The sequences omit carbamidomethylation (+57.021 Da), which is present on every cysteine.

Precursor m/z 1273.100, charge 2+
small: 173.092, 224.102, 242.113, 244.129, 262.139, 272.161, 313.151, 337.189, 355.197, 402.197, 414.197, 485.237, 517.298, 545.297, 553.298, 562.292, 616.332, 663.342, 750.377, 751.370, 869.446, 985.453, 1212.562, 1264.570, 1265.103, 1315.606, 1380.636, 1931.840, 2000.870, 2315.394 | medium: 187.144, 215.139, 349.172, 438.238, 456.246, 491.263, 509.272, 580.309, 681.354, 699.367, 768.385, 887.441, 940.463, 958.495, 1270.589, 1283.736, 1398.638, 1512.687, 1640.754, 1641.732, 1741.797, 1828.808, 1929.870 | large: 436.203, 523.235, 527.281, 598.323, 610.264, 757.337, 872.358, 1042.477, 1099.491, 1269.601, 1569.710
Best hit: TLGTTAATSTAGNEGLGGIDFSSSSDK - 99%
Mods: none | Monoisotopic mass: 2544.1827 Da | Intensity explained: 77%
Assignments: 173.092 is int. TA | 187.144 is a2 | 215.139 is b2 | 244.129 is y2-H2O | 262.139 is y2 | 272.161 is b3 | 349.172 is y3 | 355.197 is b4-H2O | 414.197 is int. NEGL | 436.203 is y4 | 456.246 is b5-H2O | 517.298 is a6 | 523.235 is y5 | 527.281 is b6-H2O | 545.297 is b6 | 598.323 is b7-H2O | 610.264 is y6 | 616.332 is b7 | 699.367 is b8-H2O | 757.337 is y7 | 872.358 is y8 | 887.441 is b10-H2O | 958.495 is b11-H2O | 985.453 is y9 | 1042.477 is y10 | 1099.491 is y11 | 1212.562 is y12 | 1264.570 is precursor-NH3++ | 1269.601 is y13 | 1315.606 is b15-H2O | 1380.636 is y14-H2O | 1398.638 is y14 | 1512.687 is y15 | 1569.710 is y16 | 1640.754 is y17 | 1741.797 is y18 | 1828.808 is y19 | 1929.870 is y20 | 2000.870 is y21

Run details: The sample comes from Homo sapiens. Dissociation method: HCD.